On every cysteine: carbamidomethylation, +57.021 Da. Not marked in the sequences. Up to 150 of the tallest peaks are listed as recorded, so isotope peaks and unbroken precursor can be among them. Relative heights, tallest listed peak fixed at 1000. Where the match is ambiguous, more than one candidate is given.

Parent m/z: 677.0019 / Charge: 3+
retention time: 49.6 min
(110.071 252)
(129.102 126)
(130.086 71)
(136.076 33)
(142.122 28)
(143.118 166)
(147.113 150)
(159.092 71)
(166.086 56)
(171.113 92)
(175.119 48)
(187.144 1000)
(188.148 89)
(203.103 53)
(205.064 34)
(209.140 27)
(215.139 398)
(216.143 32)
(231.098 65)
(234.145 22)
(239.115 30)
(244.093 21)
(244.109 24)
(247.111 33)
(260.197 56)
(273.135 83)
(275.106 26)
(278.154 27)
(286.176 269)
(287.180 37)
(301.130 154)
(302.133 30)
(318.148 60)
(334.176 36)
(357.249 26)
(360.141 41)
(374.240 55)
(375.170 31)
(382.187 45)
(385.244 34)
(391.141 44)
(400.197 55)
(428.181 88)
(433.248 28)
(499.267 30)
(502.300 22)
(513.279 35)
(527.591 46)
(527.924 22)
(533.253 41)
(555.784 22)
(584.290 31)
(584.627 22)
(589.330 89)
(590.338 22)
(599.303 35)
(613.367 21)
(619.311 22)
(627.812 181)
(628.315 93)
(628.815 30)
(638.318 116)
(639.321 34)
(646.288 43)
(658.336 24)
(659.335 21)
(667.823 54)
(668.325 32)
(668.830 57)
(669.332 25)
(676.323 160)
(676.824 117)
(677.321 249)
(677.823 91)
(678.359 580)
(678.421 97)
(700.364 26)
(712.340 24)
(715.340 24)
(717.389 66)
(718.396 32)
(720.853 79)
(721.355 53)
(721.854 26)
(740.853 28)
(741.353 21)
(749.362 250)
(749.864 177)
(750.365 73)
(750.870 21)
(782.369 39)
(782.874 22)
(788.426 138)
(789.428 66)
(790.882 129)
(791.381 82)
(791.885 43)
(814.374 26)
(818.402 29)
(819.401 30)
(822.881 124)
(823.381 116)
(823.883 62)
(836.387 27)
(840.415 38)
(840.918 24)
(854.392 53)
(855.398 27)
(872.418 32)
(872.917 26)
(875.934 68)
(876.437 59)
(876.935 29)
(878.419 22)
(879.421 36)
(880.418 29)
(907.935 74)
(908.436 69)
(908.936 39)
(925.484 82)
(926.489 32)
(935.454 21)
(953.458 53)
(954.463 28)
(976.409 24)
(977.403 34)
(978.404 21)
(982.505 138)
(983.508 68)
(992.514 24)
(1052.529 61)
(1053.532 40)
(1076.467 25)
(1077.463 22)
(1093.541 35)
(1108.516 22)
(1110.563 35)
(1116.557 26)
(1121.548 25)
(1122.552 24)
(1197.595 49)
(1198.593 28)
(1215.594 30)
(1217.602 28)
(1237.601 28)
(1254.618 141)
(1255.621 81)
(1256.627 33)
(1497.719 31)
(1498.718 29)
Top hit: TIAVM(+15.99)GWGSQGHAQSQNLK
Probability: 0.99
Mods: oxidation on M5 | Elemental formula: C86H137N27O28S | Precursor mass error: -0.4 ppm | Share of listed intensity explained: 65% | Cleavages seen: 17 of 18 | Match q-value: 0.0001 | Taxon: Dehalobacter restrictus | Precursor neutral mass: 2027.984 Da | Order not shown by the fragments: T1-I2
Fragment annotation:
a2	187.144
b2	215.139
b3	286.176
Imm-H	110.071
y14++	749.362
y12++	627.812
y14++ iso1	749.864
internal-AV-CO	143.118
internal-GWG	301.130
y1	147.113
y12	1254.618
y7	788.426
y9	982.505
y15-CH4SO++	790.882
y1-H2O	129.102
y15++	822.881
y15++ iso1	823.381
y12++ iso1	628.315
internal-AV	171.113
y5	589.330
a2 iso1	188.148
y15-CH4SO++ iso1	791.381
y8	925.484
y12 iso1	1255.621
y13++	720.853
y17++	907.935
y14++ iso2	750.365
y1-NH3	130.086
Imm-W	159.092
y17++ iso1	908.436
y9 iso1	983.508
y17-CH4SO++	875.934
y6	717.389
y7 iso1	789.428
y15++ iso2	823.883
internal-AVM(+15.99)	318.148
y17-CH4SO++ iso1	876.437
y2	260.197
y3	374.240
y13++ iso1	721.355
y11	1197.595
internal-M(+15.99)GW	391.141
y15-CH4SO++ iso2	791.885
y17++ iso2	908.936
y16-CH4SO++	840.415
b3 iso1	287.180
y10	1110.563
y10-NH3	1093.541
y11++	599.303
internal-M(+15.99)G	205.064
b4	385.244
internal-VM(+15.99)	247.111
y12 iso2	1256.627
b2 iso1	216.143
y6 iso1	718.396
y8 iso1	926.489
y16++	872.418
internal-AVM(+15.99)G	375.170
y14	1497.719
y12++ iso2	628.815
internal-GWG iso1	302.133
y17-CH4SO++ iso2	876.935
y14 iso1	1498.718
y12-NH3	1237.601
y14-NH3++	740.853
y11 iso1	1198.593
y13++ iso2	721.854
y16++ iso1	872.917
y6-NH3	700.364
y15-NH3++	814.374
a4	357.249
y13-NH3++	712.340
y16-CH4SO++ iso1	840.918
internal-GW	244.109
y10++	555.784
y4	502.300
y5 iso1	590.338
y14-NH3++ iso1	741.353
y14++ iso3	750.870

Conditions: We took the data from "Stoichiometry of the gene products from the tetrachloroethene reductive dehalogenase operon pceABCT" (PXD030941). Source organism: Dehalobacter restrictus. Proteins were cut into peptides with trypsin. Acquisition: HCD on Orbitrap Exploris 480.